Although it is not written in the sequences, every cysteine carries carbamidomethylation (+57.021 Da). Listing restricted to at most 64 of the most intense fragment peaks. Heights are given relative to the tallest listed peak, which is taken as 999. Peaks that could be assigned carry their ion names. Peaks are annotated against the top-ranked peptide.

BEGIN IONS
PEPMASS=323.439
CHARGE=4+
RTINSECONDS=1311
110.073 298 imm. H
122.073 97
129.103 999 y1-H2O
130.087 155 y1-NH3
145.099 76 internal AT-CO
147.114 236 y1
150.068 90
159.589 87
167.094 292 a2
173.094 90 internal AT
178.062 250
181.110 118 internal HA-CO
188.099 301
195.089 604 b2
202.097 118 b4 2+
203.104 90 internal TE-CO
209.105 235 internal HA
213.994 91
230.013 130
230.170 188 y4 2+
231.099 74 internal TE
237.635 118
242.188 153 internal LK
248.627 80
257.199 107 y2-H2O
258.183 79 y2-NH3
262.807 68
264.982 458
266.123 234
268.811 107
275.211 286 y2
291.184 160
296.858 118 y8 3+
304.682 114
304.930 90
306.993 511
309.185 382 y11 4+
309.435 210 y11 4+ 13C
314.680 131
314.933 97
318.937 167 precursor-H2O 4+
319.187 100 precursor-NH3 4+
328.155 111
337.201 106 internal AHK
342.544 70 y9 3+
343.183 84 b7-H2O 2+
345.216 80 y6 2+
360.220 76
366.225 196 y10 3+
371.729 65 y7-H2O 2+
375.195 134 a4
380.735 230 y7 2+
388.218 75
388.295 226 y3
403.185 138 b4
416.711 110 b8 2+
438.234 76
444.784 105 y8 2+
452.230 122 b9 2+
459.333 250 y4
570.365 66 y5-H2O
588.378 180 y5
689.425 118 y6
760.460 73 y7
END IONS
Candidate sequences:
#1 GHAHKATEALKK | near certain, 99%
Modifications: none
Formula: C56H95N19O16
Theoretical neutral mass: 1289.7204 Da
Explained intensity: 68%
Bonds covered: 11 of 11
Observed mass: 1289.727 Da
Order not fixed by the main ion series: none

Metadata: The material is from Homo sapiens. The protein sample was treated with trypsin for digestion. Ion dissociation was performed by HCD.